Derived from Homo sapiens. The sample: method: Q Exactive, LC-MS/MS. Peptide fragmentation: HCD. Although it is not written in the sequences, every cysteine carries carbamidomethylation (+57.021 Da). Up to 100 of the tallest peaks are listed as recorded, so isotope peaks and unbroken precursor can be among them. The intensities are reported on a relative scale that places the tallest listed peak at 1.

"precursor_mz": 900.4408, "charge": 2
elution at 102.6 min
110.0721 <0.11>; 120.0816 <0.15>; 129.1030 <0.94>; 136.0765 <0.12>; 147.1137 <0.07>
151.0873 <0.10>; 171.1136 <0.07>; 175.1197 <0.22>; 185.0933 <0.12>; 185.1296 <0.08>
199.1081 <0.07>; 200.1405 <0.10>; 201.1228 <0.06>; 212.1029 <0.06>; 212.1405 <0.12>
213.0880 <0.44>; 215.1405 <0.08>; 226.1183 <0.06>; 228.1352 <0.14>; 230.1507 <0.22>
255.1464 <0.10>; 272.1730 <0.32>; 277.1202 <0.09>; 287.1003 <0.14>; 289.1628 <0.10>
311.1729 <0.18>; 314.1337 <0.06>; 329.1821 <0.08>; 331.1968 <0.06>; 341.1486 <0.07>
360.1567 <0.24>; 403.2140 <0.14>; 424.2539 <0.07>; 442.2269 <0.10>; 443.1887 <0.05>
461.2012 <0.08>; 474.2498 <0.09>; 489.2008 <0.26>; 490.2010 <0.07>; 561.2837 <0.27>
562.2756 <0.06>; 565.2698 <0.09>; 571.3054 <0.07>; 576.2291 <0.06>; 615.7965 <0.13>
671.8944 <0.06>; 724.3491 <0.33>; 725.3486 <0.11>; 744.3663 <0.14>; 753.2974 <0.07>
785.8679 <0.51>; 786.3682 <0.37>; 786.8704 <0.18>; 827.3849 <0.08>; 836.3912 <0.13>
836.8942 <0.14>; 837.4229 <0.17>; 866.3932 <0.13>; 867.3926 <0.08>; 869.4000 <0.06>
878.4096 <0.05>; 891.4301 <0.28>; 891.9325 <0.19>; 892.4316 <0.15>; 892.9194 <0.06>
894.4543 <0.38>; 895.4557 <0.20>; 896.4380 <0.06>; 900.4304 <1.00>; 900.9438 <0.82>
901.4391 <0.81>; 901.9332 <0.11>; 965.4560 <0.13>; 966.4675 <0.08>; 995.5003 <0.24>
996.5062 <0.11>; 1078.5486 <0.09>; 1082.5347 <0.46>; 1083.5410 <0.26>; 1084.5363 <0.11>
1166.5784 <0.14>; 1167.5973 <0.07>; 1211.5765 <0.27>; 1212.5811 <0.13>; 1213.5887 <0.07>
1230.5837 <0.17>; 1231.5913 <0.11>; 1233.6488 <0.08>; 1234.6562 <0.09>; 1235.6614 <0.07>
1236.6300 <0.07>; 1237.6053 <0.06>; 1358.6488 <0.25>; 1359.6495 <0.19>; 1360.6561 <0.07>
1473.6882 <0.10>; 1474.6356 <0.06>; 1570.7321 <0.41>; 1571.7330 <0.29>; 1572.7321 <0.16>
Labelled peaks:
m/z 175.1197: y1 +R
m/z 272.1730: y2 +P
m/z 403.2140: y3 +M
m/z 474.2498: y4 +A
m/z 561.2837: y5 +S
m/z 724.3491: y6 +Y
m/z 894.4543: y8 +GL
m/z 995.5003: y9 +T
m/z 1082.5347: y10 +S
m/z 1211.5765: y11 +E
m/z 1358.6488: y12 +F
m/z 1570.7321: y14 +PD
m/z 785.8679: y14^2+
m/z 836.3912: y15^2+ +T
m/z 230.1507: b2 +KT
m/z 442.2269: b4 +PD
m/z 255.1464: y2-NH3
m/z 827.3849: y15-H2O^2+
m/z 212.1405: b2-H2O
m/z 891.4301: prec-H2O^2+
m/z 171.1136: GL internal
m/z 185.0933: PD-CO internal
m/z 199.1081: TP internal
m/z 213.0880: PD internal
m/z 277.1202: FE internal
m/z 314.1337: TPD internal
m/z 360.1567: PDF internal
m/z 489.2008: PDFE internal
m/z 576.2291: PDFES internal
m/z 120.0816: immonium F
m/z 136.0765: immonium Y
m/z 490.2010: PDFE internal isotope
m/z 725.3486: y6 isotope
m/z 786.3682: y14^2+ isotope
m/z 786.8704: y14^2+ 2nd isotope
m/z 836.8942: y15^2+ isotope
m/z 891.9325: prec-H2O^2+ isotope
m/z 892.4316: prec-H2O^2+ 2nd isotope
m/z 895.4557: y8 isotope
m/z 996.5062: y9 isotope
m/z 1083.5410: y10 isotope
m/z 1084.5363: y10 2nd isotope
m/z 1212.5811: y11 isotope
m/z 1213.5887: y11 2nd isotope
m/z 1359.6495: y12 isotope
m/z 1360.6561: y12 2nd isotope
m/z 1571.7330: y14 isotope
m/z 1572.7321: y14 2nd isotope
Best hit: KTPDFESTGLYSAMPR [99%]
Theoretical neutral mass: 1798.8560 Da | Explained intensity: 54% | Bonds covered: 13 of 15 | Taxon: Homo sapiens | Stretches of unproven order: P3-D4, G9-L10